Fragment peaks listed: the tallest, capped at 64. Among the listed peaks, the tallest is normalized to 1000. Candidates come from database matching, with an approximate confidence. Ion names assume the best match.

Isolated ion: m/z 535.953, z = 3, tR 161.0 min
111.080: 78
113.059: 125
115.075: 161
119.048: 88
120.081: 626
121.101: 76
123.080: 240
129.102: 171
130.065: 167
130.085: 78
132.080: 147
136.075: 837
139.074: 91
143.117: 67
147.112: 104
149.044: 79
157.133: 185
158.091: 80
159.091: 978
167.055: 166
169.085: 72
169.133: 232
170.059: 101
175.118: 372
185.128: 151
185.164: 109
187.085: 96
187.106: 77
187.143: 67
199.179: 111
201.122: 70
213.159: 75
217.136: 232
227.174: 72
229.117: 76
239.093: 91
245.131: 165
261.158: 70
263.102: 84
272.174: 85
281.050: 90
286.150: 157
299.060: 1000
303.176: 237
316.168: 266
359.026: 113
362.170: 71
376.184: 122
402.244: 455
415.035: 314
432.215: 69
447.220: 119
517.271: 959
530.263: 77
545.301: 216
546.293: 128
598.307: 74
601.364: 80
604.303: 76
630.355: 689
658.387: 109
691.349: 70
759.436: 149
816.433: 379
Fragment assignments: 120.08 [imm. F], 157.13 [int AL-CO], 158.09 [y1-NH3], 159.09 [imm. W], 175.12 [y1], 185.13 [int AL], 201.12 [int ID-CO], 217.14 [a2], 229.12 [int ID], 245.13 [b2], 261.16 [int LF], 263.10 [int FD], 286.15 [y2-NH3], 303.18 [y2], 316.17 [b3], 362.17 [int FDV], 376.18 [int LFD], 402.24 [y3], 447.22 [int ALFD], 517.27 [y4], 630.36 [y5], 691.35 [b6], 816.43 [y6]
Putative IDs:
#1 IMALFDVWIDVQR (prob. 0.99)
Chemical formula: C75H116N18O19S
Monoisotopic mass: 1604.8385 Da
Explained intensity: 51%
Protein match: Cytoplasmic dynein 1 heavy chain 1 (Dync1h1, Q9JHU4)
Location: 1528-1540
Species: Mus musculus
Measured neutral mass: 1604.837 Da
Order not shown by the fragments: I1-M2, L4-D6

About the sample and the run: The material is from Mus musculus. The sample: material: whole brain; genotype: wild type (Grb2 fl/fl control). Digestion enzyme: trypsin. Data were collected with HCD fragmentation on Q Exactive Plus.